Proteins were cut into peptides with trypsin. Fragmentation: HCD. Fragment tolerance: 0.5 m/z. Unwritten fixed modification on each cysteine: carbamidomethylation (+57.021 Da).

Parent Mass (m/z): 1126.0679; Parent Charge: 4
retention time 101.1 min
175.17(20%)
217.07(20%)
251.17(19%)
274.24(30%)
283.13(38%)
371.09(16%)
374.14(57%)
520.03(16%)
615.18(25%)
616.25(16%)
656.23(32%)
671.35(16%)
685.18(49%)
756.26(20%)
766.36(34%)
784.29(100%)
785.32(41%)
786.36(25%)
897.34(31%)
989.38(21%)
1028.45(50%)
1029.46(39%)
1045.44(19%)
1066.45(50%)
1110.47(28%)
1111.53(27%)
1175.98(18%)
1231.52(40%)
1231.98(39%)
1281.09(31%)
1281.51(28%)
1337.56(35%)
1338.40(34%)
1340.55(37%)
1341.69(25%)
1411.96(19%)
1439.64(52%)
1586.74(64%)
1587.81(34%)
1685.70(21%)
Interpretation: LHTDAFVPGQPFELQFLVLENEYQVFVN(-17.03)SKPICQFAHR [35%]
Neutral mass: 4500.242 Da
Identified fragments:
mz,ion
784.29,b7
1586.74,y13
1439.64,y12 or b13
1066.45,b10
1028.45,y8
685.18,b6
785.32,b7 isotope
1231.52,y20 2+
1029.46,y8 isotope
1340.55,y11
1337.56,y22 2+
1587.81,y13 isotope
766.36,b7-H2O
656.23,b12 2+
1281.09,y21 2+
1110.47,y18 2+
1341.69,y11 isotope
1685.70,y14
989.38,y16 2+
175.17,y1
756.26,a7
251.17,b2
1411.96,y36-H2O 3+ or y36-NH3 3+